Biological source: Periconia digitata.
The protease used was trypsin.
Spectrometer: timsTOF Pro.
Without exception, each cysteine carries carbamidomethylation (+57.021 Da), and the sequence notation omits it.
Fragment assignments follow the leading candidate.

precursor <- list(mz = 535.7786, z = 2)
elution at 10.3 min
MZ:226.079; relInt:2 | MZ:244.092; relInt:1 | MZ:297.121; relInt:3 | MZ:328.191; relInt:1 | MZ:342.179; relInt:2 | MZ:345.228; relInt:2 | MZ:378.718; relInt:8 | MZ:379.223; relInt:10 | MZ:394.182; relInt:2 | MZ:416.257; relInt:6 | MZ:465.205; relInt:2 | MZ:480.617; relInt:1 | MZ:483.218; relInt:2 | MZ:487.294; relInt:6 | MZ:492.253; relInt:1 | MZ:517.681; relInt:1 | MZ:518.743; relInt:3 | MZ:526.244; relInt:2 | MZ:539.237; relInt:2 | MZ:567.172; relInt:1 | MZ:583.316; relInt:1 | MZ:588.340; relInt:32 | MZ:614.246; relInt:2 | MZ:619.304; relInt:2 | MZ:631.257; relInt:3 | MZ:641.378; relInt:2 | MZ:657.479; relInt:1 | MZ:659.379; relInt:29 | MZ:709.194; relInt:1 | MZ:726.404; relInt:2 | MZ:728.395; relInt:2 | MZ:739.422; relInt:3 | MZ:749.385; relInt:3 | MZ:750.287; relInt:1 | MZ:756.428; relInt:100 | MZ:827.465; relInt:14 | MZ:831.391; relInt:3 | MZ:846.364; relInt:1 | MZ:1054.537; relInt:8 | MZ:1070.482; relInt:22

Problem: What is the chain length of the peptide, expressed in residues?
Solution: Its length is 11 residues.

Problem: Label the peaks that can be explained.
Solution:
416.257 y4
487.294 y5
588.340 y6
659.379 y7
756.428 y8
378.718 y8^2+
827.465 y9
244.092 b2
483.218 b5
328.191 y3-NH3
226.079 b2-H2O
465.205 b5-H2O

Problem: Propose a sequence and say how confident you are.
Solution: ENAPATAAVAR [99%]